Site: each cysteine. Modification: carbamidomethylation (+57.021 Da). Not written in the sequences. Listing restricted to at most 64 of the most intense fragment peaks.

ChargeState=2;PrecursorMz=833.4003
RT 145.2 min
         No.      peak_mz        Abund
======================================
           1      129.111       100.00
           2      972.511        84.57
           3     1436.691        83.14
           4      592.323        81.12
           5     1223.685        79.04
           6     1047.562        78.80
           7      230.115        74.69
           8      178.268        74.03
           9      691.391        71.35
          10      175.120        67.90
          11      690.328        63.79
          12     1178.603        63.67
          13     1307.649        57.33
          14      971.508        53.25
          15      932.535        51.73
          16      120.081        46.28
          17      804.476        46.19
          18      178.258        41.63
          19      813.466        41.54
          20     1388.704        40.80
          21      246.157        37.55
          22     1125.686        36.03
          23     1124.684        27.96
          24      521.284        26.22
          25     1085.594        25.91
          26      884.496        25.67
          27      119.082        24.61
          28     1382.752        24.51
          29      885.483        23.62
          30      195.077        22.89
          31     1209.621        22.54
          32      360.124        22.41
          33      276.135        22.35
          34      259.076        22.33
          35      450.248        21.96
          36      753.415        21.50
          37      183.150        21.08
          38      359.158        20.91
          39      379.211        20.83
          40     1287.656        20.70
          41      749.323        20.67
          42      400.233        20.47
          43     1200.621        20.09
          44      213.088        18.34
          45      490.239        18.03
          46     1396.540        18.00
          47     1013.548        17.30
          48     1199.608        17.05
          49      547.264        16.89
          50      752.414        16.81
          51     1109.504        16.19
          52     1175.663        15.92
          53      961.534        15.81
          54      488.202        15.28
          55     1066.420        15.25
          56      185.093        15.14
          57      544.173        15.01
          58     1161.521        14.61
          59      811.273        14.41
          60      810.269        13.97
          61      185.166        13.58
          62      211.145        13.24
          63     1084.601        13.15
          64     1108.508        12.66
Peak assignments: y1 +R 175.120, y3 +GF 379.211, y4 +A 450.248, y5 +A 521.284, y6 +A 592.323, y7 +V 691.391, y8 +L 804.476, y9 +Q 932.535, y10 +D 1047.562, y11 +M 1178.603, y12 +E 1307.649, y13 +E 1436.691, b2 +TQ 230.115, b3 +E 359.158, b4 +E 488.202, b2-NH3 213.088, int AGF 276.135, immonium F 120.081
Top hit: TQEEMDQLVAAAGFR
P(correct): 0.99
PTMs: none
Calculated mass: 1664.7828 Da
Precursor mass error: +1.9 ppm
Explained intensity: 40%
Bond coverage: 12 of 14
Protein's organism: Rhizobium etli
Neutral mass: 1664.786 Da

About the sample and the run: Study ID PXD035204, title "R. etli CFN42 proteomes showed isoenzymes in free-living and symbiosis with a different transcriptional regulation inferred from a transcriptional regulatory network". The sample is from Rhizobium etli CFN 42. The sample: strain: CFN42; material: bacteroids from root nodules; setting: symbiosis with Phaseolus vulgaris; time: 18 days post-inoculation. Peptides were generated by digestion with trypsin. Fragmentation by HCD; spectra measured on LTQ.